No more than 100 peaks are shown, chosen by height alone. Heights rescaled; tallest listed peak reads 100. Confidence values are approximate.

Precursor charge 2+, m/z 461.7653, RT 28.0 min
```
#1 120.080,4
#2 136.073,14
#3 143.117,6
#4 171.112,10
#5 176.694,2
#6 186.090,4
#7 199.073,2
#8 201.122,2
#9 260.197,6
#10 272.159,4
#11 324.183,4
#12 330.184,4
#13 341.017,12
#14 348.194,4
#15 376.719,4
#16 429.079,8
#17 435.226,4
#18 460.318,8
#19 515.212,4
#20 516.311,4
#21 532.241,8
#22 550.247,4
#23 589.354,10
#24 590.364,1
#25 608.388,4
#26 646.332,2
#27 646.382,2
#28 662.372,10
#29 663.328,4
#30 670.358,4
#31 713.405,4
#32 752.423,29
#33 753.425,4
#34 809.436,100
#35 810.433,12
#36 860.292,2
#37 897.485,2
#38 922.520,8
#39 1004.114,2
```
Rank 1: LGYESLLK 99%
Modifications: none
Calculated mass: 921.5171 Da
Precursor error: -1.2 ppm
Backbone bonds with an ion: 5 of 7
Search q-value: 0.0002
Source protein: Aminopeptidase (LOC101506534, A0A1S2Y9D8)
Location: 718-725
Protein's organism: Cicer arietinum
Assigned peaks: {"260.197": "y2", "589.354": "y5", "752.423": "y6", "376.719": "y6++", "809.436": "y7", "171.112": "b2", "550.247": "b5", "663.328": "b6", "532.241": "b5-H2O", "143.117": "a2", "922.520": "p", "201.122": "internal SL", "136.073": "imm Y", "753.425": "y6 isotope", "810.433": "y7 isotope"}

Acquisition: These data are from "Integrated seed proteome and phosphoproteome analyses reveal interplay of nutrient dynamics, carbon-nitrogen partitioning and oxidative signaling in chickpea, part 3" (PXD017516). The sample comes from Cicer arietinum. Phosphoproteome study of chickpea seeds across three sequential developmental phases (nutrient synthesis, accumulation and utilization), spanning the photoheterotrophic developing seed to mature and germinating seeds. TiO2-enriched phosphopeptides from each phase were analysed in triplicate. Experimental condition: material: seed; extract: TiO2 phosphopeptide enrichment. Digestion of the proteins employed trypsin. The experiment used TripleTOF 6600 as its mass spectrometer.